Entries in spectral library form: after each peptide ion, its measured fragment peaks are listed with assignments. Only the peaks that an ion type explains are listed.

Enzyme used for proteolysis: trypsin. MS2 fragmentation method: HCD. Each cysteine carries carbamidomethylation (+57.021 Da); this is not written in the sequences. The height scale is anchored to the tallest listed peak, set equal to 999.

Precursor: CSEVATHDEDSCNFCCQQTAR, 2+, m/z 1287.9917
230.060	81	b2-H2O
239.115	83	internal TH
246.157	107	y2
248.070	142	b2
329.194	75	y3-H2O
347.204	156	y3
354.141	87	internal THD
359.103	275	b3-H2O
377.113	518	b3
425.180	72	internal ATHD
448.188	94	a4
475.262	121	y4
476.183	238	b4
497.164	86	internal HDED
547.220	82	b5
603.327	80	y5
630.257	80	b6-H2O
648.265	68	b6
757.334	80	a7
763.354	244	y6
767.319	131	b7-H2O
785.326	182	b7
900.349	213	b8
923.383	306	y7
964.360	432	y15^2
1014.885	276	y16^2
1029.395	162	b9
1041.900	75	y17-NH3^2
1050.405	266	y17^2
1070.449	210	y8
1099.937	160	y18^2
1144.420	322	b10
1184.491	309	y9
1231.464	77	b11
1278.998	483	precursor-H2O^2
1279.486	999	precursor-NH3^2
1344.520	169	y10
1431.558	793	y11
1505.526	88	b13
1546.581	332	y12
1657.631	124	y13-H2O
1675.631	397	y13
1773.642	89	y14-NH3
1790.652	784	y14
1927.713	462	y15
2028.772	381	y16
2099.786	304	y17
Posterior probability: 99%

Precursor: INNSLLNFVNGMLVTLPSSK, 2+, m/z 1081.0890
202.082	52	internal NS
216.135	33	y2-H2O
228.136	170	b2
229.094	106	internal NN
234.145	111	y2
254.114	33	internal PSS-H2O
272.125	46	internal PSS
297.158	54	internal NSL-H2O
298.115	102	internal NNS-H2O
303.114	41	internal NGM
315.166	36	internal NSL
316.126	80	internal NNS
321.178	95	y3
325.150	38	b3-NH3
342.177	66	b3
375.203	31	internal LNF
400.219	108	y4-H2O
411.198	222	b4-H2O
412.183	108	b4-NH3
418.230	999	y4
429.207	172	b4
514.299	73	a5
524.285	73	b5-H2O
525.268	109	b5-NH3
531.314	218	y5
542.296	133	b5
632.362	286	y6
731.439	130	y7
752.393	47	b7-NH3
844.517	79	y8
1032.583	127	y10
1111.581	32	b10-H2O
1129.599	36	b10
1146.622	181	y11
1245.689	189	y12
1506.803	163	y14
1619.869	92	y15
1620.876	148	y15 iso1
Posterior probability: 99%

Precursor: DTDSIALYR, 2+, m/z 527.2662
74.061	118	immonium T
86.097	999	immonium L/I
88.040	155	a1
136.076	773	immonium Y
158.093	72	y1-NH3
173.129	74	internal SI-CO
175.119	294	y1
185.129	61	internal IA
189.087	433	a2
199.072	244	b2-H2O
201.124	114	internal SI
203.067	62	internal DS
217.081	247	b2
249.160	272	internal LY-CO
277.155	92	internal LY
314.098	116	b3-H2O
321.156	113	y2-NH3
332.109	48	b3
338.182	154	y2
401.130	149	b4-H2O
419.140	75	b4
451.268	95	y3
522.304	525	y4
635.387	154	y5
722.420	263	y6
837.446	304	y7
Posterior probability: 99%

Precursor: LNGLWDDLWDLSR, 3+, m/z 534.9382
158.093	129	y1-NH3
159.092	999	immonium W
175.119	265	y1
228.134	128	b2
245.124	78	y2-NH3
262.151	126	y2
285.157	351	b3
330.160	140	y5-NH3^2
375.237	558	y3
417.143	89	internal WDD
473.240	97	y4-NH3
490.263	893	y4
530.225	96	internal LWDD
676.341	779	y5
904.444	109	y7
Posterior probability: 99%

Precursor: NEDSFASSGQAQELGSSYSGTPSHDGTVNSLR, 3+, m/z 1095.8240
226.083	125	b2-H2O
227.067	90	b2-NH3
244.093	370	b2
342.094	104	b3-NH3
359.121	245	b3
428.141	235	b4-H2O
429.125	138	b4-NH3
446.154	224	b4
489.277	144	y4
499.756	100	y9^2
575.211	93	b5-H2O
591.799	182	y11^2
664.260	134	b6
714.353	109	y14^2
746.417	645	y7
861.443	325	y8
911.426	282	y18^2
967.963	234	y19^2
998.499	164	y9
1032.493	141	y20^2
1085.524	87	y10
1088.005	136	y21-NH3^2
1132.035	152	y22^2
1132.531	257	y22^2 iso1
1182.588	999	y11
1224.575	210	y24^2
1225.077	352	y24^2 iso1
1259.593	140	y25-NH3^2
1283.637	106	y12
1311.622	294	y26^2
1338.613	135	y27-NH3^2
1340.661	212	y13
1347.125	188	y27^2
1347.623	366	y27^2 iso1
1420.663	93	y28^2
1427.685	280	y14
1590.758	90	y15
1764.821	115	y17
1821.841	296	y18
1934.916	96	y19
1935.914	140	y19 iso1
Posterior probability: 99%

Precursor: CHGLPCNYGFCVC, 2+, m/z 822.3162
120.081	481	immonium F
133.043	517	a1
136.076	329	immonium Y
179.049	999	y1
258.091	86	internal PC
260.106	246	y2-H2O
278.117	517	y2
298.097	425	b2
308.107	88	internal FC
355.119	651	b3
365.129	167	internal GFC
372.135	178	internal PCN
438.146	174	y3
440.208	279	a4
468.203	616	b4
501.701	121	b8^2
521.698	71	b9-NH3^2
530.211	96	b9^2
535.198	150	internal PCNY
565.256	83	b5
725.279	139	b6
739.290	88	internal PCNYGF
839.332	236	b7
974.400	70	a8
1002.385	217	b8
1042.394	69	b9-NH3
1059.415	329	b9
1206.486	249	b10
1366.525	75	b11
Posterior probability: 99%